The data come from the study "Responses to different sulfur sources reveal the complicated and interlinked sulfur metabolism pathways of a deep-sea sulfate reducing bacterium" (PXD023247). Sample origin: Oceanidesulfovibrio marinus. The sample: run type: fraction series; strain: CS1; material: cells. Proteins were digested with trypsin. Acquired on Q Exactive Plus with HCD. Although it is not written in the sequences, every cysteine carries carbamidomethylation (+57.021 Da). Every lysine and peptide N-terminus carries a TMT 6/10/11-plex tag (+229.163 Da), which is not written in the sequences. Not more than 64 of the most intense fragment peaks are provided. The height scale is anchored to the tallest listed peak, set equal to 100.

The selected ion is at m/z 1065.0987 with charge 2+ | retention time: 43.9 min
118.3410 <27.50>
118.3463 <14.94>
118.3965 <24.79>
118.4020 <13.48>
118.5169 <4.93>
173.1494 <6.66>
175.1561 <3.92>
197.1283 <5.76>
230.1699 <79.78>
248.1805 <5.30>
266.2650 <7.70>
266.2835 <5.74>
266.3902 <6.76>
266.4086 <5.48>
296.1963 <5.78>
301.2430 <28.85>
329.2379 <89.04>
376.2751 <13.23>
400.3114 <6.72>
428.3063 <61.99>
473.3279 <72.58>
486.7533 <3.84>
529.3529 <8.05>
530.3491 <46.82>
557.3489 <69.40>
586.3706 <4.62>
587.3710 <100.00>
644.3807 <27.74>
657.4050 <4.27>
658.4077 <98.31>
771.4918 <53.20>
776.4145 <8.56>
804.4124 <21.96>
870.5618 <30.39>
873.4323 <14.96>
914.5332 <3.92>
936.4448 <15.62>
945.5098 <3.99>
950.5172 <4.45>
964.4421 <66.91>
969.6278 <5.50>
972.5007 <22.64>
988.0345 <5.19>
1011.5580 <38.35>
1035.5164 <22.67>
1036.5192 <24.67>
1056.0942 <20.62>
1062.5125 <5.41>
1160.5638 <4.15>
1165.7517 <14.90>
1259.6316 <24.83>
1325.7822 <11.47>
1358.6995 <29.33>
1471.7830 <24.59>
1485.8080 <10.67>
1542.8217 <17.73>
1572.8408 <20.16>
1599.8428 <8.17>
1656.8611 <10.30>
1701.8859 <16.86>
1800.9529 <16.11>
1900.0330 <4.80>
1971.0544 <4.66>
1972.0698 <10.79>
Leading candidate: VVESCCVPVVIAGGPK
ID confidence: very high, 98%
Modified residues: only the fixed ones
Formula: C88[13C]8H163N21[15N]2O26S2
Precursor mass error: +1.8 ppm
Share of listed intensity explained: 79%
Bond coverage: 14 of 15
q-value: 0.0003
Taxon: Oceanidesulfovibrio marinus
Neutral mass: 2128.183 Da
What each peak is: y4 at 587.3710; y5 at 658.4077; b1 at 329.2379; intact tag at 230.1699; y2 at 473.3279; b3 at 557.3489; b6 at 964.4421; b2 at 428.3063; y6 at 771.4918; y3 at 530.3491; y7 at 870.5618; b10 at 1358.6995; a1 at 301.2430; b4 at 644.3807; b9 at 1259.6316; b11 at 1471.7830; b5 at 804.4124; prec-H2O²⁺ at 1056.0942; y13 at 1572.8408; b12 at 1542.8217; y14 at 1701.8859; y15 at 1800.9529; a6 at 936.4448; y10 at 1165.7517; y1 at 376.2751; y11 at 1325.7822; y12 at 1485.8080; b14 at 1656.8611; a5 at 776.4145; b13 at 1599.8428; a3 at 529.3529; a2 at 400.3114; int VPV at 296.1963; int VP at 197.1283; y8 at 969.6278; b8 at 1160.5638